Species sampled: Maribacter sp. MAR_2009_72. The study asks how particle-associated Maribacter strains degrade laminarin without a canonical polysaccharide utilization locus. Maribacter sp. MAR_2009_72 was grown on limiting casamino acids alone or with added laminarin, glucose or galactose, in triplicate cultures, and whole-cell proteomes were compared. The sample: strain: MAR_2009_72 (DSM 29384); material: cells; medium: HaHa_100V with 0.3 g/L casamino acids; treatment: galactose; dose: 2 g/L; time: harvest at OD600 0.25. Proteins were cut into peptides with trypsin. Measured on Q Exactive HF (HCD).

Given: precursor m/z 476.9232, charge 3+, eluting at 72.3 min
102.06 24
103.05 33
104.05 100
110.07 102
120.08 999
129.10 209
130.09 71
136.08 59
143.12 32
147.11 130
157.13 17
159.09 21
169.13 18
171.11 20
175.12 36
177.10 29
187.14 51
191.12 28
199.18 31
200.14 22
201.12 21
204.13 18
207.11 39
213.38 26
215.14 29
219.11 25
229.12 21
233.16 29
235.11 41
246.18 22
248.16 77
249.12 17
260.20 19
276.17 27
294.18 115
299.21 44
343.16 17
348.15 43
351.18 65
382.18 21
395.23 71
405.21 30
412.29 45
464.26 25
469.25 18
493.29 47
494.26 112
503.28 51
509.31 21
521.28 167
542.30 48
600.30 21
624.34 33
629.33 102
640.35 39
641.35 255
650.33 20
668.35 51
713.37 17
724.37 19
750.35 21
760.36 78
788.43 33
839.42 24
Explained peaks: 147.11: y1 +K; 294.18: y2 +F; 494.26: y4 +AE; 299.21: b3 +KGI; 412.29: b4 +L; 641.35: b6 +ND; 788.43: b7 +F; 129.10: y1-H2O; 130.09: y1-NH3; 276.17: y2-H2O; 405.21: y3-H2O; 509.31: b5-NH3; 624.34: b6-NH3; 143.12: internal-GI-CO; 171.11: internal-GI; 191.12: internal-FA-CO; 219.11: internal-FA; 343.16: internal-LND; 348.15: internal-FAE; 102.06: imm E; 120.08: imm F
Peptide: KGILNDFFAEFK
Est. probability: 99%
Share of listed intensity explained: 56%
Bond coverage: 7 of 11
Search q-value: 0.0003
Neutral mass: 1427.748 Da